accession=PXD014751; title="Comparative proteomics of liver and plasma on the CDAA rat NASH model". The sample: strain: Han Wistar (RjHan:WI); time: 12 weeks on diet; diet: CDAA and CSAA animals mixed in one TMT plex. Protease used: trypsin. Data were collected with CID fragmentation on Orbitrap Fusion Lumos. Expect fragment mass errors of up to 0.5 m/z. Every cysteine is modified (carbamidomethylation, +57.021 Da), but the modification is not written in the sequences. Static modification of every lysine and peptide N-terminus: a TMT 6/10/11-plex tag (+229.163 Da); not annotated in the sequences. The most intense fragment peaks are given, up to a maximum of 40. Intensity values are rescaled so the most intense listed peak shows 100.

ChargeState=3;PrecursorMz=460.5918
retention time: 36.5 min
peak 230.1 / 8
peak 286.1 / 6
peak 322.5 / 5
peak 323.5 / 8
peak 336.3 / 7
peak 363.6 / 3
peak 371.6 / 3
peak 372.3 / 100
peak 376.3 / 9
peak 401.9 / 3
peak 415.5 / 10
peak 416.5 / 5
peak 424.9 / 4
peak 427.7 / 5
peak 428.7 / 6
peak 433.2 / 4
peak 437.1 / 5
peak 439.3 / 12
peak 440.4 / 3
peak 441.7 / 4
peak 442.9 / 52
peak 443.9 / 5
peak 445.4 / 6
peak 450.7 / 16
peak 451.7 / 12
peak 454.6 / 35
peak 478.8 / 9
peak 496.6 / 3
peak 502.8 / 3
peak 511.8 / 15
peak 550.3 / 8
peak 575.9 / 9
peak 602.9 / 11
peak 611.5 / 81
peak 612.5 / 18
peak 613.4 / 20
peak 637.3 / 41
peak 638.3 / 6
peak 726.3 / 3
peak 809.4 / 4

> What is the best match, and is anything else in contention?
QGRGDSSSK [0.99]

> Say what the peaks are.
b3^2 at 286.1; b5^2 at 372.3; y1 at 376.3; y2-H2O at 445.4; b7-NH3^2 or b7-H2O^2 at 450.7; prec-H2O^3 at 454.6; y8^2 at 511.8; y3 at 550.3; y4 at 637.3; y4+i at 638.3; b5-NH3 at 726.3; y6 at 809.4